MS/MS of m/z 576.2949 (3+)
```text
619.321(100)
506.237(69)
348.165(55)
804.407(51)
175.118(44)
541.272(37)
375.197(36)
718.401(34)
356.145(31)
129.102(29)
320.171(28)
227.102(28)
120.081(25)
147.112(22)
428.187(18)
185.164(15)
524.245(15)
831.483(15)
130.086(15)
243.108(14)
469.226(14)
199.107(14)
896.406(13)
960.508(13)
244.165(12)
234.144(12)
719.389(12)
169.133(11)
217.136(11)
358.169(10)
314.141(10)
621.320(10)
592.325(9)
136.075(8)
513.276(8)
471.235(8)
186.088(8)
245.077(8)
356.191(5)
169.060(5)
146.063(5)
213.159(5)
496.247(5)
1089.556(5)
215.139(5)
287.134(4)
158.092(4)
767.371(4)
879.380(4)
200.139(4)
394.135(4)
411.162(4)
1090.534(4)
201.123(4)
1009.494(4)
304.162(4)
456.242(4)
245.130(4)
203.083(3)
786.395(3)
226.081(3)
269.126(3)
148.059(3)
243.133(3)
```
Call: ANQNIPEELVLMAER
Chance of being right: 99%
Formula: C73H123N21O25S; Monoisotopic mass: 1725.8720 Da; Precursor mass error: -5.3 ppm; Bonds covered: 13 of 14; Species: Mus musculus
Matched peaks:
- a2, 158.092
- b2-NH3, 169.060
- y1, 175.118
- LV-CO internal, 185.164
- b2, 186.088
- PE-CO internal, 199.107
- MA internal, 203.083
- LV internal, 213.159
- EL-CO internal, 215.139
- LM-CO internal, 217.136
- PE internal, 227.102
- NQ internal, 243.108
- EL internal, 243.133
- LM internal, 245.130
- y2-NH3, 287.134
- y2, 304.162
- b3, 314.141
- PEE internal, 356.145
- QNI internal, 356.191
- y3-NH3, 358.169
- y3, 375.197
- b4-NH3, 411.162
- b4, 428.187
- IPEE internal, 469.226
- y4, 506.237
- a5, 513.276
- b5-NH3, 524.245
- b5, 541.272
- y5, 619.321
- b7, 767.371
- y7, 831.483
- b8-NH3, 879.380
- b8, 896.406
- y8, 960.508
- b9, 1009.494
- y9, 1089.556

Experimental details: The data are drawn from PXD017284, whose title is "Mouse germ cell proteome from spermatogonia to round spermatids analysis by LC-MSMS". In terms of species, the sample is from Mus musculus. Sample conditions: material: male germ cells; fraction: fraction 1. Peptides were generated by digestion with trypsin. Instrument: Q Exactive HF, HCD.